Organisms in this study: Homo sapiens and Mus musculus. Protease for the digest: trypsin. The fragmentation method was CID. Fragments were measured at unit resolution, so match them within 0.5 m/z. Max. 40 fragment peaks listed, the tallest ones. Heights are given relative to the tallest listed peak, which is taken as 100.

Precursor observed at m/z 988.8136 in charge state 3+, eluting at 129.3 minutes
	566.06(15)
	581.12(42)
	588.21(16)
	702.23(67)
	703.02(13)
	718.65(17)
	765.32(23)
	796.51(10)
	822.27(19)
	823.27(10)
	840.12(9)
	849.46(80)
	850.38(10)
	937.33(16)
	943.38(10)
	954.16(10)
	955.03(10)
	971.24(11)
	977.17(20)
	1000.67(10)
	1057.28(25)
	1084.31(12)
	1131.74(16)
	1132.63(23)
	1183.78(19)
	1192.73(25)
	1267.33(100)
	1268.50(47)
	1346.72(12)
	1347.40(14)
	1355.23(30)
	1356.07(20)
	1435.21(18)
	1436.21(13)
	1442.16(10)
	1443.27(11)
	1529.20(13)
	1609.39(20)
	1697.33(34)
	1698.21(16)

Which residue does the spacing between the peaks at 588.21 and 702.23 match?
The spacing comes out at 114.02. That corresponds to asparagine (N), residue mass 114.04.

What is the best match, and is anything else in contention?
- [TMT6plex]-GGPFNPGSGGPLPASSPSSFDGPSPPDPR: 99%

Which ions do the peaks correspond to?
y5 (581.12), y8 (822.27), y9 (937.33), y10 (1084.31), y13 (1355.23), y17 (1697.33), y17++ (849.46), y19++ (954.16), y24++ (1131.74), b4 (588.21), b5 (702.23), b8 (943.38), b10 (1057.28), b12 (1267.33), b14++ (718.65), b24++ (1192.73), b16-H2O++ (796.51), y7 or y15++ (765.32), b27++ or b13-NH3 (1347.40), y8 isotope (823.27), b12 isotope (1268.50), y13 isotope (1356.07), y17 isotope (1698.21)

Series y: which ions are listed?
y5, y8, y9, y10, y13, y17, y19 and y24.

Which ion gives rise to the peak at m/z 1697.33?
At m/z 1697.33: y17, corresponding to the last 17 residues (PASSPSSFDGPSPPDPR), charge 1+.

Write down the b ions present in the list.
b4, b5, b8, b10, b12, b14 and b24.